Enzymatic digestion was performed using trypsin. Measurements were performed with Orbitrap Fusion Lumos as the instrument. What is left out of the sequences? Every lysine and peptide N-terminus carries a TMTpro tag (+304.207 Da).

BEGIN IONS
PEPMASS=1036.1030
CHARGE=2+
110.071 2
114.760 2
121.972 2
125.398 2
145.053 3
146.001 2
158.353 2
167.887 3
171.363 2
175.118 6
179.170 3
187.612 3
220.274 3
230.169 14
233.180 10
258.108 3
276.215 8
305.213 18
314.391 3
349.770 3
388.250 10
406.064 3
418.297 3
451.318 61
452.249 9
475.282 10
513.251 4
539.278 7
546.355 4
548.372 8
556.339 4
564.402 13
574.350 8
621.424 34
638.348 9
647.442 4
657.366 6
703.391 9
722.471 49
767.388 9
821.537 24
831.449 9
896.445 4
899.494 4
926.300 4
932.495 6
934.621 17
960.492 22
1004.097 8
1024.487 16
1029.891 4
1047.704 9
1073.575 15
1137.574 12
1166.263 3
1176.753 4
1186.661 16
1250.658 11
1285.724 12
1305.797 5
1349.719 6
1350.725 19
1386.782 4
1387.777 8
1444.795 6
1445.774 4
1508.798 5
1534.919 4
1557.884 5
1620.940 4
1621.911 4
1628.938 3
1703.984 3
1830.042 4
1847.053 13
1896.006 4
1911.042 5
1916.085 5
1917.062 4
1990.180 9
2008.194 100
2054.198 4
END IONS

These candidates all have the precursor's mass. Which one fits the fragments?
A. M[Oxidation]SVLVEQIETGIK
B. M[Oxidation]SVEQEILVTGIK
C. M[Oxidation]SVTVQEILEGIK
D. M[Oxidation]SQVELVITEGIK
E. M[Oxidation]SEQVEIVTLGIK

Candidate B. Match counts for b and y ions: 8 for A, 16 for B, 6 for C, 7 for D and 10 for E.

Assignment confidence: firm, 99%
Matched peaks:
mz,ion
305.21,whole tag
451.32,y(1)
452.25,b(1)
475.28,b(2)-CH4SO
539.28,b(2)
564.40,y(2)
574.35,b(3)-CH4SO
621.42,y(3)
638.35,b(3)
703.39,b(4)-CH4SO
722.47,y(4)
767.39,b(4)
821.54,y(5)
831.45,b(5)-CH4SO
934.62,y(6)
960.49,b(6)-CH4SO
1004.10,parent-CH4SO++
1024.49,b(6)
1047.70,y(7)
1073.58,b(7)-CH4SO
1137.57,b(7)
1176.75,y(8)
1186.66,b(8)-CH4SO
1250.66,b(8)
1285.72,b(9)-CH4SO
1349.72,b(9)
1386.78,b(10)-CH4SO